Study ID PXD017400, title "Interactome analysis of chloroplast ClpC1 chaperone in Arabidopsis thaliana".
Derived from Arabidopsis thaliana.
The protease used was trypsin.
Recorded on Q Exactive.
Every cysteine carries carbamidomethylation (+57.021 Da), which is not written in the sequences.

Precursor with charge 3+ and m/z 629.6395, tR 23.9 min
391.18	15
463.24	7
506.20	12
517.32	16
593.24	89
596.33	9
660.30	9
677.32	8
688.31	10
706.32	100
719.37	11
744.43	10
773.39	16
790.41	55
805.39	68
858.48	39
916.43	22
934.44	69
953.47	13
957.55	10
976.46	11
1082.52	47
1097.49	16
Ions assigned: 391.18: y3 +DEK, 506.20: y4 +D, 593.24: y5 +S, 706.32: y6 +L, 805.39: y7 +V, 934.44: y8 +E, 1097.49: y9 +Y, 719.37: b6, 790.41: b7 +A, 953.47: b8 +Y, 1082.52: b9 +E, 688.31: y6-H2O, 916.43: y8-H2O, 773.39: b7-NH3
Match: FKEISNAYEVLSDDEK [confident, 99%]
Modifications: none
Mass error: +1.1 ppm
Matched intensity: 82%
Bond coverage: 8 of 15
Measured neutral mass: 1885.897 Da
Residues the ladder does not order: F1-N6, D14-K16